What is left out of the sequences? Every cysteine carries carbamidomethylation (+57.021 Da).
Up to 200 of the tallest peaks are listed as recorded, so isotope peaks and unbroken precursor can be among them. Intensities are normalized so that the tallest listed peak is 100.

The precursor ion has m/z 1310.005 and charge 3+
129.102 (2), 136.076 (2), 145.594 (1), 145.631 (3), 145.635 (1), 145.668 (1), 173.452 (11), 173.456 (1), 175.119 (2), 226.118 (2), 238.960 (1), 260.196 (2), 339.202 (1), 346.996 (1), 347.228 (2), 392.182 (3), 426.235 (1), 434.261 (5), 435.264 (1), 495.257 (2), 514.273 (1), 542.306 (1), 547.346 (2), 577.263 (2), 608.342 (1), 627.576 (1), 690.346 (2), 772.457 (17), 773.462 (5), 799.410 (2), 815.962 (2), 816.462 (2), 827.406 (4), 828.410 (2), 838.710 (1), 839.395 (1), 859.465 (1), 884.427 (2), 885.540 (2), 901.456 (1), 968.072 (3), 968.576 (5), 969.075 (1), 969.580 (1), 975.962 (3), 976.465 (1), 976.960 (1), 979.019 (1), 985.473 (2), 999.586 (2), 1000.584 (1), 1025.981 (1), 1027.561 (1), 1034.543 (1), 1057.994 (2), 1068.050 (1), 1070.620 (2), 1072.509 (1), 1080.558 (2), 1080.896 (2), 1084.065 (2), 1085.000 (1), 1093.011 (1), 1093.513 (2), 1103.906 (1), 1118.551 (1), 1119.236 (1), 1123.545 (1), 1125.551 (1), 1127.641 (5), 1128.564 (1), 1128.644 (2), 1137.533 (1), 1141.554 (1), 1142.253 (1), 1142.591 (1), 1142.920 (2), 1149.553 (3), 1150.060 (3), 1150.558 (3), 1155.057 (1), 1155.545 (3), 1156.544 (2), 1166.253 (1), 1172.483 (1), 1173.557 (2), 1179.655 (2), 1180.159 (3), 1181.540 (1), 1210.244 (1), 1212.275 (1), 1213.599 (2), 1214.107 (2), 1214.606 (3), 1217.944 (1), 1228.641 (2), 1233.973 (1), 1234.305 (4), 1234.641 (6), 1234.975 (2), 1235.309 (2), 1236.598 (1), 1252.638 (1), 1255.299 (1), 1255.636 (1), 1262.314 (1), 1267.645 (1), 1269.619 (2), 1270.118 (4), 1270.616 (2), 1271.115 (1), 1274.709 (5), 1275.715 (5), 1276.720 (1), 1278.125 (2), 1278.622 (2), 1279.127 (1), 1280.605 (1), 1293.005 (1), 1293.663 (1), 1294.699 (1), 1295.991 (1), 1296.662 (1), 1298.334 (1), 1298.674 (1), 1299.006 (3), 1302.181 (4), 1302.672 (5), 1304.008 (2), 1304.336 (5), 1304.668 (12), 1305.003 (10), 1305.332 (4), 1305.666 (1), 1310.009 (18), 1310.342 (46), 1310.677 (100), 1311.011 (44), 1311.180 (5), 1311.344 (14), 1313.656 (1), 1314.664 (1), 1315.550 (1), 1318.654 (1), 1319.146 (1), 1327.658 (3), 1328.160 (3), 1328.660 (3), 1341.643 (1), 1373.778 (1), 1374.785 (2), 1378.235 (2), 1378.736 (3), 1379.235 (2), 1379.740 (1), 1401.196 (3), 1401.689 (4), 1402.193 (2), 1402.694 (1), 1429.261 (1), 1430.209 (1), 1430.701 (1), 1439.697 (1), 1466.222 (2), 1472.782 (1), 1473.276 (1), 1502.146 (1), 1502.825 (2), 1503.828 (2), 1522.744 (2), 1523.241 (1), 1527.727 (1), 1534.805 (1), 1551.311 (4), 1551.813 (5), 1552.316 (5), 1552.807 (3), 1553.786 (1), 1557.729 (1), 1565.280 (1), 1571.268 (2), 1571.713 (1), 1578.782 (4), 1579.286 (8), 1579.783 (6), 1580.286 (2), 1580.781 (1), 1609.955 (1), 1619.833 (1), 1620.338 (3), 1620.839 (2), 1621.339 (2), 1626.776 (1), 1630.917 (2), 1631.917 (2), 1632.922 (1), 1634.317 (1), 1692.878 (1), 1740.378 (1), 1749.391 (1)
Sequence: IDYINAHGTSTPANDKNETAAIKEVFGANIPQISSIK, confident, 99%
PTMs: none | Chemical formula: C172H275N47O58 | Monoisotopic mass: 3927.0014 Da | Source protein: 3-oxoacyl-[acyl-carrier-protein] synthase 2 (SMUL_2526, A0AA86AN82) | Species: Sulfurospirillum multivorans | Stretches of unproven order: I1-D2, I4-A6, P12-A13, N14-D15, K16-A21, P31-Q32, I36-K37
Ion assignments: y1-H2O = 129.102, immonium Y = 136.076, int(PQ) = 226.118, y2 = 260.196, int(IPQ) = 339.202, y3 = 347.228, b3 = 392.182, int(PQIS) = 426.235, y4 = 434.261, y4 M+1 = 435.264, y5 = 547.346, b6 = 690.346, y7 = 772.457, y7 M+1 = 773.462, a7 = 799.410, y15^2+ = 815.962, y15^2+ M+1 = 816.462, b7 = 827.406, b7 M+1 = 828.410, b8 = 884.427, y8 = 885.540, b9 = 985.473, y9 = 999.586, y9 M+1 = 1000.584, y10 = 1070.620, b10 = 1072.509, b21^2+ = 1093.011, b21^2+ M+1 = 1093.513, y11 = 1127.641, y11 M+1 = 1128.644, b22^2+ = 1149.553, b22^2+ M+1 = 1150.060, b22^2+ M+2 = 1150.558, b11-H2O = 1155.545, b11-H2O M+1 = 1156.544, b11 = 1173.557, y22^2+ = 1179.655, y22^2+ M+1 = 1180.159, b23^2+ = 1213.599, b23^2+ M+1 = 1214.107, b23^2+ M+2 = 1214.606, y35^3+ = 1233.973, y35^3+ M+1 = 1234.305, y35^3+ M+2 = 1234.641, y35^3+ M+3 = 1234.975, b24-NH3^2+ = 1269.619, b24-NH3^2+ M+1 = 1270.118, b24-NH3^2+ M+2 = 1270.616, b24-NH3^2+ M+3 = 1271.115, y12 = 1274.709, y12 M+1 = 1275.715, y12 M+2 = 1276.720, b24^2+ = 1278.125, b24^2+ M+1 = 1278.622, b24^2+ M+2 = 1279.127, p-H2O^3+ = 1304.008, p-H2O^3+ M+1 = 1304.336, p-H2O^3+ M+2 = 1304.668, p-H2O^3+ M+3 = 1305.003, p^3+ = 1310.009, p^3+ M+1 = 1310.342, p^3+ M+2 = 1310.677, p^3+ M+3 = 1311.011, a13 = 1313.656, a13 M+1 = 1314.664, b25-H2O^2+ = 1318.654, b25-H2O^2+ M+1 = 1319.146, b25^2+ = 1327.658, b25^2+ M+1 = 1328.160, b25^2+ M+2 = 1328.660, b13 = 1341.643, y13 = 1373.778, y26^2+ = 1378.235, y26^2+ M+1 = 1378.736, y26^2+ M+2 = 1379.235, y26^2+ M+3 = 1379.740, b26^2+ = 1401.196, b26^2+ M+1 = 1401.689, b26^2+ M+2 = 1402.193, b26^2+ M+3 = 1402.694, y14 = 1502.825, y14 M+1 = 1503.828, y30^2+ = 1551.311, y30^2+ M+1 = 1551.813, y30^2+ M+2 = 1552.316, y30^2+ M+3 = 1552.807, b30^2+ = 1578.782, b30^2+ M+1 = 1579.286, b30^2+ M+2 = 1579.783, b30^2+ M+3 = 1580.286, y31^2+ = 1619.833, y31^2+ M+1 = 1620.338, y31^2+ M+2 = 1620.839, y31^2+ M+3 = 1621.339, y15 = 1630.917, y15 M+1 = 1631.917, y15 M+2 = 1632.922

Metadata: Organisms in this study: Sulfurospirillum multivorans and Sulfurospirillum cavolei NBRC 109482. Conditions of this sample: material: cells; extract: crude extract, short SDS gel cleanup. The proteins had been digested by trypsin. Acquisition: HCD on Orbitrap Fusion.